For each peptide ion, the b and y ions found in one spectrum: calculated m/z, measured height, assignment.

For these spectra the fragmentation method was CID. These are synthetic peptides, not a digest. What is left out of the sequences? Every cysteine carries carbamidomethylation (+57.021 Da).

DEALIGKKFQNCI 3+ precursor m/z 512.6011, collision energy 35
245.077/28% "b2"
292.133/1% "y2"
316.114/13% "b3"
364.203/1% "b7^2+"
405.202/1% "y6^2+"
406.175/2% "y3"
428.250/1% "b8^2+"
429.198/10% "b4"
469.250/21% "y7^2+"
497.761/39% "y8^2+"
534.234/1% "y4"
542.282/4% "b5"
554.303/25% "y9^2+"
565.814/4% "b10^2+"
599.304/1% "b6"
610.845/30% "y10^2+"
622.835/4% "b11^2+"
646.363/100% "y11^2+"
681.302/1% "y5"
702.851/51% "b12^2+"
710.884/3% "y12^2+"
727.398/1% "b7"
809.397/1% "y6"
855.493/1% "b8"
937.492/1% "y7"
994.514/1% "y8"
1002.562/1% "b9"
1107.598/1% "y9"
1130.620/1% "b10"

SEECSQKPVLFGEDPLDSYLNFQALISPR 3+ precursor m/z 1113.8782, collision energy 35
328.708/1% "y6^2+"
359.204/25% "y3"
466.272/1% "y8^2+"
472.288/12% "y4"
506.155/1% "b4"
585.372/16% "y5"
653.311/4% "b11^2+"
656.409/16% "y6"
704.883/1% "y12^2+"
721.246/4% "b6"
746.343/1% "b13^2+"
784.468/17% "y7"
849.341/4% "b7"
852.383/1% "b15^2+"
867.465/23% "y15^2+"
908.925/9% "b16^2+"
924.978/3% "y16^2+"
931.536/15% "y8"
946.393/1% "b8"
966.438/11% "b17^2+"
989.499/1% "y17^2+"
1009.954/5% "b18^2+"
1018.010/13% "y18^2+"
1045.462/30% "b9"
1045.579/30% "y9"
1091.486/26% "b19^2+"
1091.544/26% "y19^2+"
1148.028/7% "b20^2+"
1148.086/7% "y20^2+"
1158.546/31% "b10"
1158.663/31% "y10"
1197.621/2% "y21^2+"
1205.049/5% "b21^2+"
1278.584/13% "b22^2+"
1305.614/13% "b11"
1321.726/10% "y11"
1342.613/19% "b23^2+"
1362.636/3% "b12"
1378.131/24% "b24^2+"
1408.758/13% "y12"
1417.740/4% "y25^2+"
1434.673/21% "b25^2+"
1491.215/100% "b26^2+"
1491.678/100% "b13"
1523.785/10% "y13"
1534.732/34% "b27^2+"
1562.276/3% "y27^2+"
1606.705/10% "b14"
1636.869/3% "y14"
1733.922/5% "y15"
1816.842/2% "b16"
1848.949/1% "y16"

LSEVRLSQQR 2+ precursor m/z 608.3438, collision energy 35
175.119/2% "y1"
201.123/1% "b2"
293.171/1% "b5^2+"
303.178/2% "y2"
316.180/1% "y5^2+"
330.166/3% "b3"
393.229/1% "b7^2+"
394.230/2% "y6^2+"
429.234/2% "b4"
431.236/4% "y3"
443.764/100% "y7^2+"
457.259/1% "b8^2+"
508.286/3% "y8^2+"
518.268/12% "y4"
521.288/1% "b9^2+"
551.802/3% "y9^2+"
585.336/10% "b5"
631.352/21% "y5"
698.420/4% "b6"
785.452/5% "b7"
787.453/1% "y6"
886.522/1% "y7"
913.510/8% "b8"
1015.564/1% "y8"
1041.569/13% "b9"
1102.596/1% "y9"

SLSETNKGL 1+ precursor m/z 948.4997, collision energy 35
317.218/10% "y3"
417.198/6% "b4"
431.261/12% "y4"
518.246/17% "b5"
532.309/19% "y5"
632.289/24% "b6"
661.352/14% "y6"
748.384/37% "y7"
760.384/49% "b7"
817.405/100% "b8"
861.468/2% "y8"